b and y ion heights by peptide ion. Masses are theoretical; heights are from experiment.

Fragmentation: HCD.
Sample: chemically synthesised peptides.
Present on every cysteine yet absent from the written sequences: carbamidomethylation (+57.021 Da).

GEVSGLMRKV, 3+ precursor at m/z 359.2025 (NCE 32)
118.09	4	y1
187.07	34	b2
246.18	16	y2
267.17	3	y4++
323.71	13	y5++
352.22	21	y6++
395.73	46	y7++
402.28	16	y3
533.32	84	y4
646.41	24	y5
703.43	68	y6
790.46	100	y7

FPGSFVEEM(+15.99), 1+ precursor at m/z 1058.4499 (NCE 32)
166.05	32	y1
245.13	17	b2
295.10	13	y2
302.15	15	b3
389.18	100	b4
424.14	10	y3
523.21	5	y4
536.25	42	b5
635.32	33	b6
670.28	3	y5
764.36	25	b7
893.40	17	b8
911.38	19	y8

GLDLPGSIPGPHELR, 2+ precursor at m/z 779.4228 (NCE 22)
171.11	2	b2
175.12	3	y1
286.14	38	b3
288.20	5	y2
399.22	22	b4
496.28	3	b5
553.30	1	b6
580.31	98	y11++
636.86	26	y12++
640.33	8	b7
694.37	7	y13++
708.38	2	y6
753.41	26	b8
805.43	100	y7
918.52	8	y8
1005.55	1	y9
1062.57	9	y10
1159.62	81	y11
1270.64	3	b13
1383.73	2	b14

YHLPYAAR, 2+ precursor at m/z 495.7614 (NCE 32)
175.12	20	y1
289.16	1	y5++
301.13	76	b2
317.19	1	y3
414.21	33	b3
480.26	2	y4
577.31	100	y5
690.39	42	y6
827.45	1	y7

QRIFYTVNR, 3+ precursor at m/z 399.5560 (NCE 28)
143.09	1	b2++
175.12	12	y1
194.62	2	y3++
199.63	1	b3++
245.14	4	y4++
273.16	2	b4++
285.17	12	b2
289.16	34	y2
326.67	2	y5++
354.70	2	b5++
388.23	62	y3
398.25	28	b3
405.22	1	b6++
489.28	100	y4
534.80	3	y8++
545.32	74	b4
652.34	27	y5
708.38	22	b5
799.41	2	y6
809.43	5	b6
912.49	1	y7

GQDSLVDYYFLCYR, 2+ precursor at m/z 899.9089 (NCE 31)
175.12	11	y1
186.09	28	b2
301.11	18	b3
338.18	12	y2
388.15	11	b4
498.21	27	y3
501.23	9	b5
600.30	3	b6
611.30	23	y4
715.33	2	b7
758.37	37	y5
878.39	2	b8
921.43	43	y6
1084.49	58	y7
1199.52	100	y8
1298.59	69	y9
1411.67	13	y10
1498.70	9	y11
1613.73	8	y12

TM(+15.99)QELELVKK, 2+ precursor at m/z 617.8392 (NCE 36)
147.11	61	y1
249.09	76	b2
275.21	100	y2
374.28	32	y3
377.15	24	b3
487.36	39	y4
506.19	16	b4
567.32	15	y9++
616.40	31	y5
619.28	10	b5
729.49	44	y6
748.32	9	b6
858.53	65	y7
986.59	86	y8

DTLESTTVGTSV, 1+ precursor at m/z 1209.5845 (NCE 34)
205.12	12	y2
217.08	30	b2
306.17	4	y3
330.17	59	b3
363.19	7	y4
459.21	100	b4
462.26	8	y5
546.24	55	b5
563.30	5	y6
647.29	7	b6
664.35	6	y7
748.34	7	b7
847.40	2	b8
904.43	1	b9

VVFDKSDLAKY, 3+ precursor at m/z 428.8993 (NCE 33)
182.08	82	y1
199.14	55	b2
310.18	100	y2
381.21	26	y3
412.73	19	y7++
470.24	25	y8++
543.78	38	y9++
696.36	36	y6
824.45	26	y7
939.48	43	y8
1086.55	12	y9

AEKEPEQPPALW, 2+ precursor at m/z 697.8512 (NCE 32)
201.09	6	b2
205.10	38	y1
318.18	23	y2
329.18	6	b3
406.69	4	b7++
455.22	8	b8++
458.22	19	b4
486.27	11	y4
503.75	3	b9++
539.26	4	b10++
555.28	4	b5
583.32	100	y5
595.81	2	b11++
684.32	5	b6
812.38	30	b7
909.43	4	b8
937.48	2	y8
1077.52	16	b10
1190.61	9	b11
1194.62	3	y10